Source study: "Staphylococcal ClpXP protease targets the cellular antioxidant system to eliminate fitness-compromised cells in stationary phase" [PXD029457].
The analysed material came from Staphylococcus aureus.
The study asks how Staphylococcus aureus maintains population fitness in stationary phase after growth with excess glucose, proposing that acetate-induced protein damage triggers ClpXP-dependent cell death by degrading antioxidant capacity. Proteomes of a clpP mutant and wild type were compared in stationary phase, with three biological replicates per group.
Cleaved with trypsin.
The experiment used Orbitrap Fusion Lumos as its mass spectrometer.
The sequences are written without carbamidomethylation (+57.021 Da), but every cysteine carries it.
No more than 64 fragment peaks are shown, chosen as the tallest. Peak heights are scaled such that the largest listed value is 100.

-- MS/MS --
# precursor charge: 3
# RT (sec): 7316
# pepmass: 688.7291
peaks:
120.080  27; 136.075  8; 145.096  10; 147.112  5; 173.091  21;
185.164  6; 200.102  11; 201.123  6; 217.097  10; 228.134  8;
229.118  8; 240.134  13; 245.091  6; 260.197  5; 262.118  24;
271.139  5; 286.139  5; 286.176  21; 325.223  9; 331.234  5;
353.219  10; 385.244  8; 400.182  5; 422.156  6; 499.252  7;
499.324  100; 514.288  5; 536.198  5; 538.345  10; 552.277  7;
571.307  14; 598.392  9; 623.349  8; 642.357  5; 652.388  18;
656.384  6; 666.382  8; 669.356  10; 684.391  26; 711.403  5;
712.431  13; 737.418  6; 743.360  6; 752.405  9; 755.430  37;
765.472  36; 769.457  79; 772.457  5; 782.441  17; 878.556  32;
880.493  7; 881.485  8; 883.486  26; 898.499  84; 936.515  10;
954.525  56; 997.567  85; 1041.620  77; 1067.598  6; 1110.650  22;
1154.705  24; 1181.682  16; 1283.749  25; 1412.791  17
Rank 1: TAIVEGLAQAIVEGNVPAAIK
Reliability: secure, 99%
PTMs: none; Theoretical neutral mass: 2063.1627 Da; Error: +1.4 ppm; Explained intensity: 62%; Taxon: Staphylococcus aureus
Peak assignments:
145.096  a2
147.112  y1
173.091  b2
200.102  internal-AQ
201.123  internal-VE-CO
229.118  internal-VE
240.134  internal-PAA
260.197  y2
271.139  internal-AQA
286.139  internal-VEG
286.176  b3
331.234  y3
353.219  internal-PAAI
385.244  b4
400.182  internal-VEGN
499.324  y5
514.288  b5
571.307  b6
598.392  y6
666.382  b7-H2O
684.391  b7
712.431  y7
737.418  b8-H2O
755.430  b8
769.457  y8
880.493  y9-H2O
883.486  b9
898.499  y9
936.515  b10-H2O
954.525  b10
997.567  y10
1110.650  y11
1181.682  y12
Apparently also in the isolation window: FNLNYEEIYILNHILR, charge 3, m/z 688.70; its peaks: b2 262.118, y4 538.345, y5 652.388, y6 765.472, y7 878.556, y8 1041.620, y9 1154.705, y10 1283.749, y11 1412.791